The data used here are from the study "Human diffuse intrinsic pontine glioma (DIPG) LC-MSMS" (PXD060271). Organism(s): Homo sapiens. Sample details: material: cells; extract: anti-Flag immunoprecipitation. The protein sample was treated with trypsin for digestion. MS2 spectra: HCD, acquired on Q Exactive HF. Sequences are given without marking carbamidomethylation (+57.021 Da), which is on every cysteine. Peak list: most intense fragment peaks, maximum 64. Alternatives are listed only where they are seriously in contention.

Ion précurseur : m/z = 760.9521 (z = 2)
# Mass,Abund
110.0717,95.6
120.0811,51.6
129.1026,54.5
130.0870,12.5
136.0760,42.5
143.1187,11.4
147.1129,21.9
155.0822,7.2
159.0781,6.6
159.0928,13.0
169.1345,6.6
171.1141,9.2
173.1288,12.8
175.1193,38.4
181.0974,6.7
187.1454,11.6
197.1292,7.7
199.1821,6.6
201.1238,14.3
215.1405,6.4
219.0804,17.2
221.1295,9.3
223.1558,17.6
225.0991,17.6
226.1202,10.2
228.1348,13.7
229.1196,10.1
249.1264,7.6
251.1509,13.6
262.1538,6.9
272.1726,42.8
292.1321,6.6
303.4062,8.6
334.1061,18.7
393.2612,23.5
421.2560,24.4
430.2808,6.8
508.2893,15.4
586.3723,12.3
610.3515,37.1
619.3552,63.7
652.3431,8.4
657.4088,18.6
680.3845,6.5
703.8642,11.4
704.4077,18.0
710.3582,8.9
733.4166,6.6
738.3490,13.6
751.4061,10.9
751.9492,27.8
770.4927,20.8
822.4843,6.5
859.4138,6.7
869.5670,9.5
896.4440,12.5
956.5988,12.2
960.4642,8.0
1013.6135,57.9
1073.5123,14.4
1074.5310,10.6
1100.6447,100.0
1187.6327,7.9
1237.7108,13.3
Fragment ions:
m/z 175.1193: y1
m/z 430.2808: y4
m/z 586.3723: y6
m/z 657.4088: y7
m/z 770.4927: y8
m/z 869.5670: y9
m/z 956.5988: y10
m/z 1013.6135: y11
m/z 1100.6447: y12
m/z 1237.7108: y13
m/z 619.3552: y13^2
m/z 704.4077: y15^2
m/z 171.1141: b2
m/z 421.2560: b4
m/z 508.2893: b5
m/z 652.3431: b7
m/z 751.4061: b8
m/z 610.3515: y13-H2O^2
m/z 143.1187: a2
m/z 393.2612: a4
m/z 751.9492: precursor-H2O^2
m/z 223.1558: internal IH-CO
m/z 225.0991: internal HS
m/z 228.1348: internal AGV
m/z 251.1509: internal IH
m/z 110.0717: imm. H
Best hit: IGIHSGSVLAGVVGVR
Confidence in the match: 99%
Competing matches: none
PTMs: none
Chemical formula: C67H117N21O19
Calculated mass: 1519.8835 Da
Precursor mass error: +4.1 ppm
Explained intensity: 57%
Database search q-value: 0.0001
From protein: Guanylate cyclase soluble subunit alpha-2 (GUCY1A2, P33402)
Residues: 615-630
Measured neutral mass: 1519.890 Da